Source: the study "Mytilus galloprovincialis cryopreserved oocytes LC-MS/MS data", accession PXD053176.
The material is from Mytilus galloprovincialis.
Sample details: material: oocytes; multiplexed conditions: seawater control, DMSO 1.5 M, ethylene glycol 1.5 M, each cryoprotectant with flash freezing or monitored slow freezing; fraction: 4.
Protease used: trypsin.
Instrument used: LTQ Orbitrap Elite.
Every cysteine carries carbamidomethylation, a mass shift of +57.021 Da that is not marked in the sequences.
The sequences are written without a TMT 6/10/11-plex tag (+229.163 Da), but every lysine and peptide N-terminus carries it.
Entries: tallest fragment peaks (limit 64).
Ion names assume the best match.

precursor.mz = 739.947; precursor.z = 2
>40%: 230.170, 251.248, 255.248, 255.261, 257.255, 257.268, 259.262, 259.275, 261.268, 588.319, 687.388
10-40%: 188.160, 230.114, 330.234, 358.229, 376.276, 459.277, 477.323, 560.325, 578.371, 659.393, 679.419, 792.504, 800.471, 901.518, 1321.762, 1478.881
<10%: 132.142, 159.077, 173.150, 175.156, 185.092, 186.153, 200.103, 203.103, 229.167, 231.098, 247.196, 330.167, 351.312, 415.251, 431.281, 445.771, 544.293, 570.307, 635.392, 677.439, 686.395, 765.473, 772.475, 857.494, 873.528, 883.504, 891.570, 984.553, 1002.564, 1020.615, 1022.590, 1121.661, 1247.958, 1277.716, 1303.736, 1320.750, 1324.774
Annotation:
230.170  cleaved tag
330.167  TEV internal
330.234  a1
358.229  b1
376.276  y1
431.281  a2
459.277  b2
477.323  y2
560.325  a3
570.307  b3-H2O
578.371  y3
588.319  b3
659.393  a4
679.419  y4
687.388  b4
772.475  a5
792.504  y5
800.471  b5
873.528  a6
883.504  b6-H2O
891.570  y6
901.518  b6
984.553  b7-H2O
1002.564  b7
1020.615  y7
1121.661  y8
1478.881  parent
First choice: QTEVITTTK (99%)
Modified residues: only the fixed ones
Explained intensity: 40%
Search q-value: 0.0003
Protein: MICOS complex subunit MIC60 (MGAL_10B032260, A0A8B6F587)
Location: 215-223
Species: Mytilus galloprovincialis
Observed mass: 1477.879 Da